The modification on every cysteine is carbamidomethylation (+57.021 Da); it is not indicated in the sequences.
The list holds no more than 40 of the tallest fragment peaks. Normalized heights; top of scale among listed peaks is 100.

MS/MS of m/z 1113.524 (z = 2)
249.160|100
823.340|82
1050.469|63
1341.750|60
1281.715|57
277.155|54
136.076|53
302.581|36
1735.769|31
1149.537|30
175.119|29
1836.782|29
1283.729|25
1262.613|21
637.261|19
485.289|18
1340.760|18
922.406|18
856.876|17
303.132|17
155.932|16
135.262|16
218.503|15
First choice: YILTGGEDDLVQVWSMEDR (very high)
Modified residues: none
Calculated mass: 2225.0310 Da
Matched intensity: 61%
Backbone bonds with an ion: 9 of 18
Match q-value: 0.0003
Order not shown by the fragments: Y1-I2, L3-T4, G5-D9, S15-D18
Interpreted peaks:
136.076: immonium Y
175.119: y1
249.160: a2
277.155: b2
637.261: y5
823.340: y6
922.406: y7
1050.469: y8
1149.537: y9
1262.613: y10
1735.769: y15

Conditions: Material from Cajanus cajan was analysed. Experimental condition: material: leaf. The digestion used trypsin. What were the spectra measured on? Q Exactive HF.